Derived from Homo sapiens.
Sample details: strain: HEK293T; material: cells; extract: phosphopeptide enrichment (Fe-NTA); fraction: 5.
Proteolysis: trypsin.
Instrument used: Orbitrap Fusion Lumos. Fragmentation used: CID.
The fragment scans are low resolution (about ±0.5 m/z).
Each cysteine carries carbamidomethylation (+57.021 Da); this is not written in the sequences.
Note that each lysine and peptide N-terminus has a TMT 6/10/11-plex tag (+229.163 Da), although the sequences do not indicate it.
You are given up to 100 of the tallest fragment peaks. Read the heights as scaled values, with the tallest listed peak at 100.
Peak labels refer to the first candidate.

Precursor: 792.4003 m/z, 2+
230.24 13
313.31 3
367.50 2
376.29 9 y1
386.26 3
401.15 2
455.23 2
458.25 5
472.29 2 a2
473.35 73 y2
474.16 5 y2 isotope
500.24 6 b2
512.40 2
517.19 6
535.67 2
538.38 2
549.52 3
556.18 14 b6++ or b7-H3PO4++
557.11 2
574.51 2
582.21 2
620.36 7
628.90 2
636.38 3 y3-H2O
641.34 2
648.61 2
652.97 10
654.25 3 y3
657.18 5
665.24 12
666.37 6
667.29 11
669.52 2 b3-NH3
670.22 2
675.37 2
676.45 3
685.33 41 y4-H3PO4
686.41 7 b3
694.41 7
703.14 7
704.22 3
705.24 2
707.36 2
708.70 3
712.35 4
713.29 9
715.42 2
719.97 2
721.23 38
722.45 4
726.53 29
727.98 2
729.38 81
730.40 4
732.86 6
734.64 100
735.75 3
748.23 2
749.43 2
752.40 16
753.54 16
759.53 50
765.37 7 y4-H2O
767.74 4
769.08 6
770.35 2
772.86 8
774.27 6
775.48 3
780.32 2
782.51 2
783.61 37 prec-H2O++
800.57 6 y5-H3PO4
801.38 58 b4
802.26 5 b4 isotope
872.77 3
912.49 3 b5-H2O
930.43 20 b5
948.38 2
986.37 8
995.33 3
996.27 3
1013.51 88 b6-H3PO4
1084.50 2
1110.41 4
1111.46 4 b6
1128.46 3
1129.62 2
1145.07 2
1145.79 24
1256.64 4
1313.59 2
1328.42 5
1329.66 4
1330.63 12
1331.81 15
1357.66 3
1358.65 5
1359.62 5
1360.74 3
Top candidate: NRWDET[Phospho]PK 99%
PTMs: phosphorylation on T6 | Mass error: -3.2 ppm | Explained intensity: 38% | Cleavages seen: 6 of 7 | Protein's organism: Homo sapiens